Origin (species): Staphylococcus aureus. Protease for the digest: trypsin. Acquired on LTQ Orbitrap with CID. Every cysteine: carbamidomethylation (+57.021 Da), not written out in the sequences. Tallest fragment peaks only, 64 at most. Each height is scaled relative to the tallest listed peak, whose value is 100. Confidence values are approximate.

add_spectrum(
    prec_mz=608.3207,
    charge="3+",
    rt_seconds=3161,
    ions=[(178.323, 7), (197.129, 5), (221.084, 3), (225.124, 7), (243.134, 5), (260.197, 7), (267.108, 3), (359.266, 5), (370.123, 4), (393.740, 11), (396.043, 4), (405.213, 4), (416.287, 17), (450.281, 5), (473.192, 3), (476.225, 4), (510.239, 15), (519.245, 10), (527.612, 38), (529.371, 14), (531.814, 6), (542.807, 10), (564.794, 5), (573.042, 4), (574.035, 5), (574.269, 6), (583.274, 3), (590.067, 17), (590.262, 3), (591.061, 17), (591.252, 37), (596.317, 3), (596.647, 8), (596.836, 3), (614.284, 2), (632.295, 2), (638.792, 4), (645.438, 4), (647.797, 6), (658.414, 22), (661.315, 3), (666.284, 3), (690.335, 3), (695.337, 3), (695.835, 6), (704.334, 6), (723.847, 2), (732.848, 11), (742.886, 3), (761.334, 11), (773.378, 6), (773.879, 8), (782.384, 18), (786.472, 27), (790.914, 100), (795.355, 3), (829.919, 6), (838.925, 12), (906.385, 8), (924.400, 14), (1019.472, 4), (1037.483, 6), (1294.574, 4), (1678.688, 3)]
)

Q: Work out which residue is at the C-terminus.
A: The residue is lysine (K).

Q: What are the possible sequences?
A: EIPYEEYLQEIGVLK
Estimated confidence: high
Runners-up: none

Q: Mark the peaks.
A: 225.124: b2-H2O, 243.134: b2, 260.197: y2, 359.266: y3, 393.740: y7^2+, 405.213: internal YLQ, 416.287: y4, 450.281: y8^2+, 527.612: y13^3+, 529.371: y5, 531.814: y9^2+, 614.284: b5-H2O, 632.295: b5, 658.414: y6, 761.334: b6, 786.472: y7, 790.914: y13^2+, 795.355: internal PYEEYL, 906.385: b7-H2O, 924.400: b7, 1019.472: b8-H2O, 1037.483: b8, 1294.574: b10